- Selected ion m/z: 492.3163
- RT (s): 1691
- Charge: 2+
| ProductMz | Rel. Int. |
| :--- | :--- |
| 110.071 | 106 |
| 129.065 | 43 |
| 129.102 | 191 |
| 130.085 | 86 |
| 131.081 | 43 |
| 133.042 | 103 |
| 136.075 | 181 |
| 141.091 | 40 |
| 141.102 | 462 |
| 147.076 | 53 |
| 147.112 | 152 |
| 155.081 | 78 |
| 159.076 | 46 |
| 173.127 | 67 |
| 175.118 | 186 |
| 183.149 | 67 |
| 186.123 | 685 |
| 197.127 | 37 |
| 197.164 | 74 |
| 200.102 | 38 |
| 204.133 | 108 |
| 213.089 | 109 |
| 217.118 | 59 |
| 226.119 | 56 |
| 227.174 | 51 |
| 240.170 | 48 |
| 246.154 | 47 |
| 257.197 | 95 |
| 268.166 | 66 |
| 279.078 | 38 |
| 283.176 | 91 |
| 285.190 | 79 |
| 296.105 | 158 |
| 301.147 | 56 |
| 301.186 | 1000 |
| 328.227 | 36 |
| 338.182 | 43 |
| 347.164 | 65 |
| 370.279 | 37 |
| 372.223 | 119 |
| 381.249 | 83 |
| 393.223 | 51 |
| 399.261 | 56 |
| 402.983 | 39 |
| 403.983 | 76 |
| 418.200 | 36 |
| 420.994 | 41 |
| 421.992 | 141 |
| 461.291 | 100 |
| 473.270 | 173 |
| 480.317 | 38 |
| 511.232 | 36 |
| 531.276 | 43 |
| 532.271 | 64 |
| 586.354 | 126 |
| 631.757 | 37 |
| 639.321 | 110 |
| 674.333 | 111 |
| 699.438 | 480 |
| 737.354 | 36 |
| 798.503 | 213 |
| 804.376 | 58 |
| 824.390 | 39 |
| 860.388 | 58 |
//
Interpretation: (cam)-KVIITAPGK
How sure: possible
Alternative assignments: (cam)-KVLITAPGK - possible
Observed mass: 982.618 Da
Annotated peaks under the best match:
147.112 y1
204.133 y2
301.186 y3
372.223 y4
473.270 y5
586.354 y6
699.438 y7
798.503 y8
186.123 b1
285.190 b2
129.102 y1-H2O
130.085 y1-NH3
283.176 y3-H2O
268.166 b2-NH3
381.249 b3-NH3
257.197 a2
370.279 a3
155.081 internal PG
226.119 internal APG
227.174 internal II
399.261 internal IITA

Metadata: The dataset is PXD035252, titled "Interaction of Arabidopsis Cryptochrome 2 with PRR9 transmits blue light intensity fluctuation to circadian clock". The biological source of the sample is Arabidopsis thaliana. Conditions of this sample: genotype: PRR9:PRR9-GFP transgenic; material: seedlings; treatment: blue light 40 µmol m-2 s-1; time: 5 h blue light from ZT0 (ZT5); medium: MS medium with 3% sucrose; extract: GFP-Trap immunoprecipitation of PRR9-GFP, on-bead trypsin digest. Cleaved with trypsin. How were the spectra acquired? On Orbitrap Fusion Lumos, using HCD.